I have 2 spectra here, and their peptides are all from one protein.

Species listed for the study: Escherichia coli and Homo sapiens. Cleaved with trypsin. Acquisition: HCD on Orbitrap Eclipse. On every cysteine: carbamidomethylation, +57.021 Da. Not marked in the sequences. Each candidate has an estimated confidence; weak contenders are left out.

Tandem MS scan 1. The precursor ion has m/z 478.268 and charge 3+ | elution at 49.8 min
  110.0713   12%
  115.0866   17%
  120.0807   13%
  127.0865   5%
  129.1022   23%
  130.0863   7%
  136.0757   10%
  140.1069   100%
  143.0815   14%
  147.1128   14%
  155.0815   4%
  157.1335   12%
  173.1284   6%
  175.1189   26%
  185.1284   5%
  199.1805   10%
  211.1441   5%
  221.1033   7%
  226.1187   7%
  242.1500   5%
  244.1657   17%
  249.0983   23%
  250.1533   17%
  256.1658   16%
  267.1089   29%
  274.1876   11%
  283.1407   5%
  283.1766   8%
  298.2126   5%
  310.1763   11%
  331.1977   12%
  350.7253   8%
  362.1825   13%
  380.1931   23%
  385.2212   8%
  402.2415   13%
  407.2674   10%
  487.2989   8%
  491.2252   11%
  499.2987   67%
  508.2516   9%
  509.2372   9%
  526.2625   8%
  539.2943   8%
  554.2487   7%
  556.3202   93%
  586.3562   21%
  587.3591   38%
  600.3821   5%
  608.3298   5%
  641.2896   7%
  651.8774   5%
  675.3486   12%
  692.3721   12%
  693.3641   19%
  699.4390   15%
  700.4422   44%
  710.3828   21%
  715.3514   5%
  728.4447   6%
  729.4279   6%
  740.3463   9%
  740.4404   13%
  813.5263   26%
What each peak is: 175.1189 -> y1 +R, 274.1876 -> y2 +V, 402.2415 -> y3 +Q, 499.2987 -> y4 +P, 250.1533 -> y4 2+, 556.3202 -> y5 +G, 740.4404 -> y6 +K[+56.0262], 267.1089 -> b2 +EH, 380.1931 -> b3 +L, 509.2372 -> b4 +E, 385.2212 -> y3-NH3, 539.2943 -> y5-NH3, 249.0983 -> b2-H2O, 362.1825 -> b3-H2O, 491.2252 -> b4-H2O, 675.3486 -> b5-H2O, 283.1407 -> int GPQ, 110.0713 -> H immonium
Proposed peptide: EHLEK[+56.0262]K[+56.0262]GPQVR
ID confidence: probable, 90%

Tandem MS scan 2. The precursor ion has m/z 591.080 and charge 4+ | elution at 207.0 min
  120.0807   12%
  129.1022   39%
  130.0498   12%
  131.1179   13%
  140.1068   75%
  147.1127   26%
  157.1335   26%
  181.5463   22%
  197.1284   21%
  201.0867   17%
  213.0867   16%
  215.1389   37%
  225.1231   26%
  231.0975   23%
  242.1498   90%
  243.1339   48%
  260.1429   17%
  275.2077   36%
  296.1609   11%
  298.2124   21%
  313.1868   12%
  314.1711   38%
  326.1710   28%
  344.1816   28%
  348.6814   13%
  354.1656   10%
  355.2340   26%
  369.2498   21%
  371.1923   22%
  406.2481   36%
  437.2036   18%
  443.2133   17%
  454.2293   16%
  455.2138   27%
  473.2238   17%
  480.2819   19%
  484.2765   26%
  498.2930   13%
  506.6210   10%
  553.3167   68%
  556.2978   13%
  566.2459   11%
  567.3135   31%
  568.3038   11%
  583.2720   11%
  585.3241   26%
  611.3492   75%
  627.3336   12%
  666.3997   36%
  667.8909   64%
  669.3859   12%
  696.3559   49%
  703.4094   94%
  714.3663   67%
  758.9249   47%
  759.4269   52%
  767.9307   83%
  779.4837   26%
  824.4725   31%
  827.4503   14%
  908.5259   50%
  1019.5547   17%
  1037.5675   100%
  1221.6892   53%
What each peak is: 147.1127 -> y1 +K, 275.2077 -> y2 +K, 406.2481 -> y3 +M, 553.3167 -> y4 +F, 666.3997 -> y5 +L, 779.4837 -> y6 +L, 908.5259 -> y7 +E, 1037.5675 -> y8 +E, 1221.6892 -> y9 +K[+56.0262], 611.3492 -> y9 2+, 667.8909 -> y10 2+ +L, 703.4094 -> y11 2+ +A, 767.9307 -> y12 2+ +E, 824.4725 -> y13 2+ +I, 242.1498 -> b2 +LQ, 355.2340 -> b3 +L, 484.2765 -> b4 +E, 585.3241 -> b5 +T, 714.3663 -> b6 +E, 827.4503 -> b7 +I, 129.1022 -> y1-H2O, 1019.5547 -> y8-H2O, 758.9249 -> y12-H2O 2+, 225.1231 -> b2-NH3, 567.3135 -> b5-H2O, 696.3559 -> b6-H2O, 201.0867 -> int EA, 213.0867 -> int ET-H2O, 215.1389 -> int LE-CO, 231.0975 -> int ET, 243.1339 -> int LE, 260.1429 -> int MK, 296.1609 -> int K[+56.0262]E-H2O, 298.2124 -> int LK[+56.0262], 314.1711 -> int K[+56.0262]E, 326.1710 -> int LET-H2O, 344.1816 -> int LET, 369.2498 -> int ALK[+56.0262], 371.1923 -> int QLE, 443.2133 -> int K[+56.0262]EE, 473.2238 -> int LETE, 498.2930 -> int EALK[+56.0262], 556.2978 -> int LK[+56.0262]EE, 120.0807 -> F immonium, 759.4269 -> y12-H2O 2+ iso1
Proposed peptide: LQLETEIEALK[+56.0262]EELLFMKK
ID confidence: probable, 90%

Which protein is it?
Keratin, type I cytoskeletal 18 (KRT18, P05783, Homo sapiens).

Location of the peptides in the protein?
EHLEKKGPQVR (114-124), LQLETEIEALKEELLFMKK (197-215).

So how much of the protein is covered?
Of 430 residues, they cover 30 (7%).